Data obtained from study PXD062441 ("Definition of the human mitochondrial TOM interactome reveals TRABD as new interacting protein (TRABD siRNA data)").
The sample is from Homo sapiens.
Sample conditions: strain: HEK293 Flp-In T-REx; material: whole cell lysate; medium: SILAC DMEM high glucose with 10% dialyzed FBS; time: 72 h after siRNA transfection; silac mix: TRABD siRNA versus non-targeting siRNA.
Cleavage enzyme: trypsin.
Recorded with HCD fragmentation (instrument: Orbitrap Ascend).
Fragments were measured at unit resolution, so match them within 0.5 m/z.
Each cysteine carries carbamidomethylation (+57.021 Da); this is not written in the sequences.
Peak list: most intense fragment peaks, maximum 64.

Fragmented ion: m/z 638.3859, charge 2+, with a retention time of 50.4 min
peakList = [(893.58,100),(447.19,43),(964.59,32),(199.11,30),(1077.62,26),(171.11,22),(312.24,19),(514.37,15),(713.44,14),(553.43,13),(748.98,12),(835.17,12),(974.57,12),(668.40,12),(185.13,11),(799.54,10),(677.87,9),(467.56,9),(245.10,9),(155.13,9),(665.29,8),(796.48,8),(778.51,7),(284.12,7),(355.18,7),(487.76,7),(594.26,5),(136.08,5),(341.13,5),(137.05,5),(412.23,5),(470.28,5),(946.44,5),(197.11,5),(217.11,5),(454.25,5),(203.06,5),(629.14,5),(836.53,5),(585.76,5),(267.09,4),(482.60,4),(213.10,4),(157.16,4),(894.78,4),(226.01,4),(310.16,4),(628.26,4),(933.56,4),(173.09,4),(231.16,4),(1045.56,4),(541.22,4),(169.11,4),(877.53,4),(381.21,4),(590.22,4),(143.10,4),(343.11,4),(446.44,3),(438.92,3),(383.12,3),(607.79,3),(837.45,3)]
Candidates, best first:
1) VVLAPQDVVVAR(+10.01) 98%
Modified residues: a heavy SILAC label on R12
Formula: C51[13C]6H100N12[15N]4O16
Theoretical neutral mass: 1274.7586 Da
Explained intensity: 54%
Cleavages seen: 8 of 11
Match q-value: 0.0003
Neutral mass: 1274.757 Da
Order not shown by the fragments: V9-A11
Peak identities:
ion	m/z
y_8	893.58
y_8++	447.19
y_9	964.59
b_2	199.11
y_10	1077.62
a_2	171.11
b_3	312.24
y_5	553.43
y_6	668.40
y_1	185.13
y_7	796.48
y_7-H2O	778.51
y_4	454.25
y_8 13C	894.78